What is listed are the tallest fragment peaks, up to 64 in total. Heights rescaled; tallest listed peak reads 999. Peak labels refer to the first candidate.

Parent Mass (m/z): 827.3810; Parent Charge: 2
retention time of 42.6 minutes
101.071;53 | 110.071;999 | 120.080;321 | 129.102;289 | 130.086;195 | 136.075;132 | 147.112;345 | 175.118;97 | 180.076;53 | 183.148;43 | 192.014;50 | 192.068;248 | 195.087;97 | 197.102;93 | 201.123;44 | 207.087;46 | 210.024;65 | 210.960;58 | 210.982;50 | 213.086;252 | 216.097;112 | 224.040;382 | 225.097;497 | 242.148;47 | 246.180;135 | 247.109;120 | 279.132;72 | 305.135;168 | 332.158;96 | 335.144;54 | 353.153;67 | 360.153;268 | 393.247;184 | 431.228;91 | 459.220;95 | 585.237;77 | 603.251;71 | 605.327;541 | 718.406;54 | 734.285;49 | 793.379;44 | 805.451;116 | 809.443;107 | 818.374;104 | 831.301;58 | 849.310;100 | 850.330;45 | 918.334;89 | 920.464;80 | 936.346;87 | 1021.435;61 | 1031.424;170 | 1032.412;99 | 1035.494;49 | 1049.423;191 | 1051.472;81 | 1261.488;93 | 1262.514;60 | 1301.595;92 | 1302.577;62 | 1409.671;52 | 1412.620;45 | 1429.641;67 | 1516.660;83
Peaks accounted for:
* 147.11 = y1 +K
* 246.18 = y2 +V
* 393.25 = y3 +F
* 605.33 = y5 +PD
* 718.41 = y6 +L
* 805.45 = y7 +S
* 920.46 = y8 +D
* 1301.60 = y11 +SYM
* 1429.64 = y12 +Q
* 1516.66 = y13 +S
* 225.10 = b2 +HS
* 353.15 = b3 +Q
* 603.25 = b5 +SY
* 734.29 = b6 +M
* 849.31 = b7 +D
* 936.35 = b8 +S
* 1049.42 = b9 +L
* 1261.49 = b11 +PD
* 129.10 = y1-H2O
* 130.09 = y1-NH3
* 1412.62 = y12-NH3
* 207.09 = b2-H2O
* 335.14 = b3-H2O
* 585.24 = b5-H2O
* 831.30 = b7-H2O
* 918.33 = b8-H2O
* 1031.42 = b9-H2O
* 1032.41 = b9-NH3
* 197.10 = a2
* 1021.44 = a9
* 818.37 = precursor-H2O²⁺
* 201.12 = SL internal
* 213.09 = PD internal
* 216.10 = SQ internal
* 360.15 = PDF internal
* 459.22 = PDFV internal
* 101.07 = imm Q
* 110.07 = imm H
* 120.08 = imm F
* 136.08 = imm Y
Peptide call: HSQSYMDSLPDFVK
Match probability: 99%
Calculated mass: 1652.7505 Da
Matched intensity: 74%
Bonds covered: 11 of 13

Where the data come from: Peptides were produced with trypsin as the protease. MS used: Q Exactive HF.